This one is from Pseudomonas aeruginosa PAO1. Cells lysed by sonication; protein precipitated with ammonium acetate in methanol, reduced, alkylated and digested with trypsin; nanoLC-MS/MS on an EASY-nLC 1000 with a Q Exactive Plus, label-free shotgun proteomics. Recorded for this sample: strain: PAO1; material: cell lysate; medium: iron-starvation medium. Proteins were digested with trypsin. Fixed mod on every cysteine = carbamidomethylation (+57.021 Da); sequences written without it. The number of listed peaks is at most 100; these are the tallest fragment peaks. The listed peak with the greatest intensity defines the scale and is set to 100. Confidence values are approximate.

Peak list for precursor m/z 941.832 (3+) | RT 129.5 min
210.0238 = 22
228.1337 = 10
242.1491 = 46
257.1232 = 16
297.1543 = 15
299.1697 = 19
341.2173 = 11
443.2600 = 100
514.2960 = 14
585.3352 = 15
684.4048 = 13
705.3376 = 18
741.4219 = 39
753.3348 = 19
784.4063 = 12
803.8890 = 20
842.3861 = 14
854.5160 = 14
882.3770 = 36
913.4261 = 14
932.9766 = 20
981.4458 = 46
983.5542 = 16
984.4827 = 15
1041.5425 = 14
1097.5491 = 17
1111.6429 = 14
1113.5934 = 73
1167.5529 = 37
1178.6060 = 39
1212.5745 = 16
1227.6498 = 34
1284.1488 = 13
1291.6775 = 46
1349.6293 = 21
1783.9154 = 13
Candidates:
  LQGAVEPVNKLMADMDKELGVAAPAQK | 0.90
Mods: none | Monoisotopic mass: 2822.4670 Da | Matched intensity: 55% | Bonds covered: 12 of 26 | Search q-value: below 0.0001 | Protein match: DUF2059 domain-containing protein (PA0856, Q9I585) | Residues: 154-180 | Organism: Pseudomonas aeruginosa | Precursor neutral mass: 2822.474 Da
Fragment matches: y4+ (443.2600), y5+ (514.2960), y6+ (585.3352), y7+ (684.4048), y8+ (741.4219), y9+ (854.5160), y10+ (983.5542), y11+ (1111.6429), y21++ (1113.5934), y23++ (1227.6498), y25++ (1291.6775), b2+ (242.1491), b3+ (299.1697), int. GAV (228.1337), int. QGA (257.1232), int. PAQ (297.1543), int. LGVA (341.2173)